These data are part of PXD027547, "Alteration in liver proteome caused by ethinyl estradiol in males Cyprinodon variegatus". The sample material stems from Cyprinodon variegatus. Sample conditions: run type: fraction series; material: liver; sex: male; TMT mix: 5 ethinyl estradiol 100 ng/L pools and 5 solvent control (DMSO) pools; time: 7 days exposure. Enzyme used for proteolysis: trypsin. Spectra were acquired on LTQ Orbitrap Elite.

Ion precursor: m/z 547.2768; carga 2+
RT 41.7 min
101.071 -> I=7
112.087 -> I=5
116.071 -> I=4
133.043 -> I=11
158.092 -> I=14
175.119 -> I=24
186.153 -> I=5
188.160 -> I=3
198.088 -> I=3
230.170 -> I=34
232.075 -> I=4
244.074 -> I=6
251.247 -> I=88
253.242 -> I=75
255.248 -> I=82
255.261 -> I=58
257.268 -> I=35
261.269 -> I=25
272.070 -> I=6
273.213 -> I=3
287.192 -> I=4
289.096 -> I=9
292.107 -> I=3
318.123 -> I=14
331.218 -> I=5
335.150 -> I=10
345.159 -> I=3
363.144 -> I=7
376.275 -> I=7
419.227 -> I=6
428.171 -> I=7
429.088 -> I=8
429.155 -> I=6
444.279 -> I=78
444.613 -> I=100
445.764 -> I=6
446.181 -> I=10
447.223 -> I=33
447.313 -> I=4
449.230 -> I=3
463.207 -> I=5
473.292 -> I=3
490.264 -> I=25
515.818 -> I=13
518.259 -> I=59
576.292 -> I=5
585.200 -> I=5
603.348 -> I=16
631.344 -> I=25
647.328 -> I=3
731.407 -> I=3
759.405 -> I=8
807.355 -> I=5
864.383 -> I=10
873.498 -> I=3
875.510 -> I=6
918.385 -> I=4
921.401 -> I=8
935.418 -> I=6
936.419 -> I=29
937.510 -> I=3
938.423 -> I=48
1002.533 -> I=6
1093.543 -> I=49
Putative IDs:
1) [+229.1629]-GC[+57.0215]AIQC[+57.0215]R: almost certain, 99%
Mods: a TMT 6/10/11-plex tag on the N-terminus, carbamidomethylation on C2 and carbamidomethylation on C6 | Calculated monoisotopic mass: 1092.5371 Da | Bonds covered: 6 of 6 | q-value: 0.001 | Precursor neutral mass: 1092.539 Da | Cleavage: one end was not made by the enzyme
Fragment annotation:
101.071 -> I=7 Imm-Q
112.087 -> I=5 Imm-R-NH3
116.071 -> I=4 ?
133.043 -> I=11 Imm-C(cam)
158.092 -> I=14 y1-NH3
175.119 -> I=24 y1
186.153 -> I=5 ?
188.160 -> I=3 ?
198.088 -> I=3 ?
230.170 -> I=34 whole tag
232.075 -> I=4 ?
244.074 -> I=6 ?
251.247 -> I=88 ?
253.242 -> I=75 ?
255.248 -> I=82 ?
255.261 -> I=58 ?
257.268 -> I=35 ?
261.269 -> I=25 ?
272.070 -> I=6 ?
273.213 -> I=3 ?
287.192 -> I=4 b1
289.096 -> I=9 ?
292.107 -> I=3 ?
318.123 -> I=14 y2-NH3
331.218 -> I=5 ?
335.150 -> I=10 y2
345.159 -> I=3 int. C[+57.0215]AI
363.144 -> I=7 ?
376.275 -> I=7 ?
419.227 -> I=6 a2
428.171 -> I=7 ?
429.088 -> I=8 ?
429.155 -> I=6 ?
444.279 -> I=78 ?
444.613 -> I=100 ?
445.764 -> I=6 ?
446.181 -> I=10 y3-NH3
447.223 -> I=33 b2
447.313 -> I=4 ?
449.230 -> I=3 ?
463.207 -> I=5 y3
473.292 -> I=3 ?
490.264 -> I=25 a3
515.818 -> I=13 ?
518.259 -> I=59 b3
576.292 -> I=5 y4
585.200 -> I=5 ?
603.348 -> I=16 a4
631.344 -> I=25 b4
647.328 -> I=3 y5
731.407 -> I=3 a5
759.405 -> I=8 b5
807.355 -> I=5 y6
864.383 -> I=10 ?
873.498 -> I=3 ?
875.510 -> I=6 ?
918.385 -> I=4 ?
921.401 -> I=8 ?
935.418 -> I=6 ?
936.419 -> I=29 ?
937.510 -> I=3 ?
938.423 -> I=48 ?
1002.533 -> I=6 ?
1093.543 -> I=49 parent